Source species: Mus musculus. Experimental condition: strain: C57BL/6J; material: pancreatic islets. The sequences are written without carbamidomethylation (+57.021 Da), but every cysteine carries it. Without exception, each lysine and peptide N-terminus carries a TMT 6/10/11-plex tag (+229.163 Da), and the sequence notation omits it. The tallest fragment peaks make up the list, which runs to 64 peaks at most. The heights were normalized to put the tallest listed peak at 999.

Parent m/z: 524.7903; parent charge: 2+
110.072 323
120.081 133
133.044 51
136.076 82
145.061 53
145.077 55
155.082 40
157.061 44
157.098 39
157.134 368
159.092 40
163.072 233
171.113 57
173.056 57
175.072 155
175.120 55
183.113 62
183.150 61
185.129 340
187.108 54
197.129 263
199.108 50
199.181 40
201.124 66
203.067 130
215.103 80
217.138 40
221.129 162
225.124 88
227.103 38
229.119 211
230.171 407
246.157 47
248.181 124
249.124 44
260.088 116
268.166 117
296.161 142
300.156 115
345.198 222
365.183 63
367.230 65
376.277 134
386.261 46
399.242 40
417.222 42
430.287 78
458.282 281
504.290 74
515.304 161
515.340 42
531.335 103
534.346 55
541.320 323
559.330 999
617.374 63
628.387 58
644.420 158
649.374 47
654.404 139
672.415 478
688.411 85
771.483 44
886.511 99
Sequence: N(+0.98)LTLSN(+0.98)R
Probability correct: 50%
Runners-up: N(+0.98)LTLSNR with an M+1 precursor (5%)
Precursor neutral mass: 1047.566 Da
Marked peaks, taking the likeliest candidate:
559.330 → b3
672.415 → b4
230.171 → whole tag
541.320 → b3-H2O
458.282 → b2
345.198 → b1
644.420 → a4
296.161 → y5²⁺
654.404 → b4-H2O
531.335 → a3
430.287 → a2
175.120 → y1